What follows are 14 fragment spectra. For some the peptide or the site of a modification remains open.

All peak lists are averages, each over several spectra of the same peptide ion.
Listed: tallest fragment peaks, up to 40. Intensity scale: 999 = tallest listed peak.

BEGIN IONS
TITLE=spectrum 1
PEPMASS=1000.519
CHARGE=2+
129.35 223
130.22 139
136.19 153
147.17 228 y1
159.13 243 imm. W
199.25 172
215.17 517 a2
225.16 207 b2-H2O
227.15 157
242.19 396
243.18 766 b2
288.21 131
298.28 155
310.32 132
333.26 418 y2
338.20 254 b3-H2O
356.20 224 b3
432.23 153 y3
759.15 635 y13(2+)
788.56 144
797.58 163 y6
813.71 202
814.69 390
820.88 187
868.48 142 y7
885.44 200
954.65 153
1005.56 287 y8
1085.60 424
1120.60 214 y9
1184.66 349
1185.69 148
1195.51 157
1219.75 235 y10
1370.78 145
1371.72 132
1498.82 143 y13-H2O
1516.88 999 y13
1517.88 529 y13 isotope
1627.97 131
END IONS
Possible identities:
- EIIQPTVVDHASFMVWK | 99%
Protein's organism: Zea mays

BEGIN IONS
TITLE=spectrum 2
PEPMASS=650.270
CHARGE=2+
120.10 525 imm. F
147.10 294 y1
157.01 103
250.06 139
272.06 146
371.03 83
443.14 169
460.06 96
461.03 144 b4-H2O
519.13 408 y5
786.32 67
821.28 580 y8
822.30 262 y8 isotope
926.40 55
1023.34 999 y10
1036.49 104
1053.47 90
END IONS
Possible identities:
- EFSDSQSADGEK | 90%

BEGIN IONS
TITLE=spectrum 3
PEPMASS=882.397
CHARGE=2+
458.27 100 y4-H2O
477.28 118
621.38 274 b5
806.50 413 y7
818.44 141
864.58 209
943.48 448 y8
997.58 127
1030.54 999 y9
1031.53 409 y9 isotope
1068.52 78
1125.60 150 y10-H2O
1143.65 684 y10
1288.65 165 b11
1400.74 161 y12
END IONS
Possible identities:
- EAYAWLSHNTDVDDK | 90%

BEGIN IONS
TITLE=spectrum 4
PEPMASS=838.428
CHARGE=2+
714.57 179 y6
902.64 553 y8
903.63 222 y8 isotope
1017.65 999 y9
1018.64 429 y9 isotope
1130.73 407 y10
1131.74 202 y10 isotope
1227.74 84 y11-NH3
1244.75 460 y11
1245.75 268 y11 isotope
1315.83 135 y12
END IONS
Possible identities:
- ASDSANLDSTAELLLR | 90%
Protein's organism: Zea mays

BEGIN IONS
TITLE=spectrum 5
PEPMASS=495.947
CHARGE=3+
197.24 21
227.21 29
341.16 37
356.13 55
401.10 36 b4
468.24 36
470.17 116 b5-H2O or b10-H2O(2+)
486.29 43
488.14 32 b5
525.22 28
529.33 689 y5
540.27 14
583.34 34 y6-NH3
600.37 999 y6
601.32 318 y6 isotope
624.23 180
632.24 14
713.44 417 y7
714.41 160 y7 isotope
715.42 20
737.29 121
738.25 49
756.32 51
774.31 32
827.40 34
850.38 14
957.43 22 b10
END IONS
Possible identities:
- EGDVSATLLALAGLR | 90%

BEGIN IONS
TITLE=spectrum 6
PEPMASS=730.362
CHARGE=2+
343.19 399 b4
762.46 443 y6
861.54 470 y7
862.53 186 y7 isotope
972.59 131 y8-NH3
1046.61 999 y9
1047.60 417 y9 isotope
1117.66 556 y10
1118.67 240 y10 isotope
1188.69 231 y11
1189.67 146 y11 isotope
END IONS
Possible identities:
- AAEAAGQVNSWVEK | 90%

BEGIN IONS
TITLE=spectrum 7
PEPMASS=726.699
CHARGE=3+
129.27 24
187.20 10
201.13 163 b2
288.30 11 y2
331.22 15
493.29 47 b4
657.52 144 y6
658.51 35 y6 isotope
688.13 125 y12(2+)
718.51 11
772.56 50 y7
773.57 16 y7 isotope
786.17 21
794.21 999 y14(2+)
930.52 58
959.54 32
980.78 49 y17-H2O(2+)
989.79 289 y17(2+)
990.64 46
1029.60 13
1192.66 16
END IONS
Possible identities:
- AEEYVPDRFLGEDGAQLLR | 90%

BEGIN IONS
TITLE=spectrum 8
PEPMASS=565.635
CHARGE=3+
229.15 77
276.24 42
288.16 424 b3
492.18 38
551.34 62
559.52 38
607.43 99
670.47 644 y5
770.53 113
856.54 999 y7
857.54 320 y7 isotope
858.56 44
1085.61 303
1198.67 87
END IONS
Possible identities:
- ASEIPLDISVLHNMR | 60%
- another sequence or form | 40%

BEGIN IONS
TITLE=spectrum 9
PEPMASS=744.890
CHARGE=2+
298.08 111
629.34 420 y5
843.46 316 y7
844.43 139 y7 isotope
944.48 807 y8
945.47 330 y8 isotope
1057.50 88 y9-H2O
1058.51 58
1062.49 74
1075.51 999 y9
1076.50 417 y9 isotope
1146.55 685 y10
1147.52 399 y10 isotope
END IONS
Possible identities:
- DNLAMTVDELVLR | 90%

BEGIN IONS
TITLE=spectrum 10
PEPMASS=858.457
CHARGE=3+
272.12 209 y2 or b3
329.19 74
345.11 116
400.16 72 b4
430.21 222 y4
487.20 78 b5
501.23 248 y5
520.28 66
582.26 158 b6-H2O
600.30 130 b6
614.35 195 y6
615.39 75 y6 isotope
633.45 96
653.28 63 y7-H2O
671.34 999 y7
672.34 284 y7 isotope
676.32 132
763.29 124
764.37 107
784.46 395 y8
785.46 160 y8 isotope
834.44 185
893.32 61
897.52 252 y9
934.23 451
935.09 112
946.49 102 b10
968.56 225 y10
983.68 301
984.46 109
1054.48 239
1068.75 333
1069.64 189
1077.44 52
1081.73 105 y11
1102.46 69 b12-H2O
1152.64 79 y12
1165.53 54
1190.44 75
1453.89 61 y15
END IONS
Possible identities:
- AAEQSISSATSSPGFALALLGLAASPR | 99%

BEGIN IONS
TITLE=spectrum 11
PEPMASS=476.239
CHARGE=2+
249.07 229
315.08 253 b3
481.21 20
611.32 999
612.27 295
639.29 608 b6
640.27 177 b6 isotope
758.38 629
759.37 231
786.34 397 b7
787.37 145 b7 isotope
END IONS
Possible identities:
- ASRPNLFM[Oxidation] | 90%

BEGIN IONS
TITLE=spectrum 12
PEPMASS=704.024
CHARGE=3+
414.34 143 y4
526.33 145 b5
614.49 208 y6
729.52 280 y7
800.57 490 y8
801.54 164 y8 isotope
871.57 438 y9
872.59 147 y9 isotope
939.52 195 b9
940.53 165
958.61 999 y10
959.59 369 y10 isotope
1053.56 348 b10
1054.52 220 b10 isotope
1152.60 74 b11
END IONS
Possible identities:
- AHGPYINGENVSAADLSLGPK | 90%

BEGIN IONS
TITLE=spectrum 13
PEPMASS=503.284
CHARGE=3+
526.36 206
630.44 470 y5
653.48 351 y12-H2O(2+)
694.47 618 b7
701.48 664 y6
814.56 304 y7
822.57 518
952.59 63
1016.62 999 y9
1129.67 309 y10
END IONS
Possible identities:
- ALPPLSDIAKPEEK | 90%

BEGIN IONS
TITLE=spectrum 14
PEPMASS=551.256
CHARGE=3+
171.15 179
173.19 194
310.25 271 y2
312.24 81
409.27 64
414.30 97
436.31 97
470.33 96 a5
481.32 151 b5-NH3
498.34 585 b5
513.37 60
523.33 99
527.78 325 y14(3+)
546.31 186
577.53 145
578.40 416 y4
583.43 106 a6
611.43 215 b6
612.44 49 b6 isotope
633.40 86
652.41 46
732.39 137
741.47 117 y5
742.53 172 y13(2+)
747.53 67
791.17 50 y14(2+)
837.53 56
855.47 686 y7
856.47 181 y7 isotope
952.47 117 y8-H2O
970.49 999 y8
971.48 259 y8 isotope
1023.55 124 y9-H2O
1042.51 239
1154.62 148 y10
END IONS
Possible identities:
- APTNNLADGGYHMYK | 99%

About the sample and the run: This one is from Zea mays. Fragmented by HCD. Low-resolution MS/MS; allow 0.5 m/z on fragment masses.